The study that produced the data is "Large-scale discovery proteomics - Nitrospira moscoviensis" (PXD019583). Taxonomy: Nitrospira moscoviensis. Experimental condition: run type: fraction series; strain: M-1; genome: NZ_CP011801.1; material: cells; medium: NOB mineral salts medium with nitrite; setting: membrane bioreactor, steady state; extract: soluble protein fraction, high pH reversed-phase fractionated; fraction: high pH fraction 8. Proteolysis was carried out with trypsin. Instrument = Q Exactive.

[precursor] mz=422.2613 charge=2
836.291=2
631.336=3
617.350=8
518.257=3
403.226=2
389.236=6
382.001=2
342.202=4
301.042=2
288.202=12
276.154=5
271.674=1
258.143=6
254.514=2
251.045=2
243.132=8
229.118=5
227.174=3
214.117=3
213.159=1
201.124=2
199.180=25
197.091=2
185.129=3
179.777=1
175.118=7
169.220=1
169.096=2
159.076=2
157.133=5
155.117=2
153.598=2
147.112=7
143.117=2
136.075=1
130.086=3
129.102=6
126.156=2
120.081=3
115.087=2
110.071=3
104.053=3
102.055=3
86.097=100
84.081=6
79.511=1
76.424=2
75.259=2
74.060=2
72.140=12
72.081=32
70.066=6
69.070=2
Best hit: LIEVLEK
P(correct): 0.75
Marked peaks: 72.08 immonium V, 84.08 immonium K-NH3, 86.10 immonium L/I, 102.06 immonium E, 129.10 y1-H2O, 130.09 y1-NH3, 147.11 y1, 199.18 a2, 201.12 int. EV-CO, 213.16 int. VL, 227.17 b2, 229.12 int. EV, 243.13 int. IE, 258.14 y2-H2O, 276.15 y2, 342.20 int. IEV, 389.24 y3, 617.35 y5